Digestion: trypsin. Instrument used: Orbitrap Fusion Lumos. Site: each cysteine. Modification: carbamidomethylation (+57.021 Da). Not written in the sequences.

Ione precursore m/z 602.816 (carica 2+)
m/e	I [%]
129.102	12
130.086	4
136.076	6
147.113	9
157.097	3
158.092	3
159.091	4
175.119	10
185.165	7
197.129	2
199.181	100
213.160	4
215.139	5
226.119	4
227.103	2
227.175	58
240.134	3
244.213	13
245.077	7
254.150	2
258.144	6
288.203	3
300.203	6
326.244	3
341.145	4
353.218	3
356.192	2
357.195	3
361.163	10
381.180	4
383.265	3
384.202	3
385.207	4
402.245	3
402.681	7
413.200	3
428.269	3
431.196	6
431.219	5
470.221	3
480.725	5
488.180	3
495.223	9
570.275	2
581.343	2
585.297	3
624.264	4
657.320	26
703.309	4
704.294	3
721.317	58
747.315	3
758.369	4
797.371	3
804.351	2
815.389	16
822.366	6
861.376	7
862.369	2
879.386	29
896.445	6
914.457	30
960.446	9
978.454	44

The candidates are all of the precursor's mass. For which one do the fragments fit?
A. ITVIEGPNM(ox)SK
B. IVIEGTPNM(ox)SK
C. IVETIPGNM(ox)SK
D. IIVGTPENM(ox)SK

D fits best. The number of matched b and y ions is 4 for A, 6 for B, 4 for C and 12 for D.

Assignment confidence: 0.99
Matched peaks: 129.102 (y1-H2O) | 130.086 (y1-NH3) | 147.113 (y1) | 157.097 (internal VG) | 185.165 (internal IV-CO) | 199.181 (a2) | 213.160 (internal IV) | 227.103 (internal PE) | 227.175 (b2) | 240.134 (internal VGT-H2O) | 258.144 (internal VGT) | 326.244 (b3) | 341.145 (internal PEN) | 361.163 (y6++) | 381.180 (y3) | 383.265 (b4) | 402.681 (y7-H2O++) | 431.196 (y8-H2O++) | 480.725 (y9-H2O++) | 488.180 (internal PENM(ox)) | 495.223 (y4) | 624.264 (y5) | 657.320 (y6-CH4SO) | 703.309 (y6-H2O) | 704.294 (y6-NH3) | 721.317 (y6) | 758.369 (y7-CH4SO) | 804.351 (y7-H2O) | 815.389 (y8-CH4SO) | 822.366 (y7) | 861.376 (y8-H2O) | 862.369 (y8-NH3) | 879.386 (y8) | 914.457 (y9-CH4SO) | 960.446 (y9-H2O) | 978.454 (y9)